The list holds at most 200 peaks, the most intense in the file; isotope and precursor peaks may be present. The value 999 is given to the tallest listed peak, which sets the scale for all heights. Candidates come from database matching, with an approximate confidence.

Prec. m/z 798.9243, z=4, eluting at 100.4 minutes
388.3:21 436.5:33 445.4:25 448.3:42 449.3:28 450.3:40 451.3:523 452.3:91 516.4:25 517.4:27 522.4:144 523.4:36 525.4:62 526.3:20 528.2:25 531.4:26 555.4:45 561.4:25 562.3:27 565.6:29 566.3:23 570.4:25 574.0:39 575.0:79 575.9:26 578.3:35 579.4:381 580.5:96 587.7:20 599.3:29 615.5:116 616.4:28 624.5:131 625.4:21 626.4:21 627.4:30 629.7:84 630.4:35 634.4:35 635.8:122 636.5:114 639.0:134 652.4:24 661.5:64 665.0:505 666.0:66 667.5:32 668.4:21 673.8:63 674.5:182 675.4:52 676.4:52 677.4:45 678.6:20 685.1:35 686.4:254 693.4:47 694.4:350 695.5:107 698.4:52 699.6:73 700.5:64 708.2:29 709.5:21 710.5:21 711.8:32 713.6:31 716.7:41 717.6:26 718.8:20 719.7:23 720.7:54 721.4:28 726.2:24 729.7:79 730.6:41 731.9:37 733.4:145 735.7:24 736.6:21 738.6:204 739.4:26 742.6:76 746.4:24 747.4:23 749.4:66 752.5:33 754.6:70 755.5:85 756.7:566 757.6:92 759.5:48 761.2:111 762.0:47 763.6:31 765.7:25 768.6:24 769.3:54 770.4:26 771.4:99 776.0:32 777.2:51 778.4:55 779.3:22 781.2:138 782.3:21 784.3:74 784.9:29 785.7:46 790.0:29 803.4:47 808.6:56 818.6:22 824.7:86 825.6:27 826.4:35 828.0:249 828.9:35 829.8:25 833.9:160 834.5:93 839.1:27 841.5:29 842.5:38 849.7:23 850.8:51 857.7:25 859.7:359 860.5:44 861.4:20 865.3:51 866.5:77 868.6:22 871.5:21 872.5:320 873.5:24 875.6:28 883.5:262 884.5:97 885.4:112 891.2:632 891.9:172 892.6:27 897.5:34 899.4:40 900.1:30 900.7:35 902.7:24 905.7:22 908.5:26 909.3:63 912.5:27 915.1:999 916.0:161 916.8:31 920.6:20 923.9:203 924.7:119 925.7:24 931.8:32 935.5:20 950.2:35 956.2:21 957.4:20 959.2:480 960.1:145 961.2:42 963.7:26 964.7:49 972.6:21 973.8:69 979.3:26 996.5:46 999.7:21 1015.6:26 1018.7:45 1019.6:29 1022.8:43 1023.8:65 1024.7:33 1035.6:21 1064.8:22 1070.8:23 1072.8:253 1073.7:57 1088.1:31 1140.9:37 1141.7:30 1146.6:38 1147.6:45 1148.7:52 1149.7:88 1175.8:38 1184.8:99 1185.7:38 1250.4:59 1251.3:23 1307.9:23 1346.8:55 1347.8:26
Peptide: (+304.21)-ELETLQQTVEELQAQVHSMDGAK(+304.21)
Estimated confidence: secure
Could also be: none found
Modified residues: a TMTpro tag on the N-terminus and a TMTpro tag on K23; Elemental formula: C124[13C]14H228N32[15N]4O47S; Calculated monoisotopic mass: 3191.6629 Da; Precursor error: +1.6 ppm; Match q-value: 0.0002; Protein match: GRIP1-associated protein 1 (GRIPAP1, Q4V328); Measured neutral mass: 3191.668 Da; Stretches of unproven order: E1-Q6, Q7-T8, E10-L12
Fragment annotation:
451.3 → y1
522.4 → y2
579.4 → y3
694.4 → y4
912.5 → y6
1148.7 → y8
639.0 → y9^2
674.5 → y10^2
738.6 → y11^2
1018.7 → b6
624.5 → b8^2
1346.8 → b9
959.2 → b14^2
1072.8 → b16^2
1184.8 → b18^2
872.5 → b5-H2O
859.7 → y13^2 or b12^2
923.9 → y14^2 or b13^2
452.3 → y1 isotope
523.4 → y2 isotope
580.5 → y3 isotope
695.5 → y4 isotope
873.5 → b5-H2O isotope
1019.6 → b6 isotope

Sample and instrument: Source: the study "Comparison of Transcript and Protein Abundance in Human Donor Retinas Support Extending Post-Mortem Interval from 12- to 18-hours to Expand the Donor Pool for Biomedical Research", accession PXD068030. The sample originates from Homo sapiens. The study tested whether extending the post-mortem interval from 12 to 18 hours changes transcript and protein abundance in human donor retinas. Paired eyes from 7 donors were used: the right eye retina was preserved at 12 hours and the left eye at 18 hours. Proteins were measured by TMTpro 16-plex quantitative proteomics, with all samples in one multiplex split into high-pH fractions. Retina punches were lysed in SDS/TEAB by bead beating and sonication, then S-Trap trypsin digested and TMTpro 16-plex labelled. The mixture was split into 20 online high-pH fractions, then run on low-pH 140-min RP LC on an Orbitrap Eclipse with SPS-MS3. Protein digestion was performed with trypsin. Spectra from Orbitrap Eclipse, fragmentation method CID. Expect fragment mass errors of up to 0.5 m/z.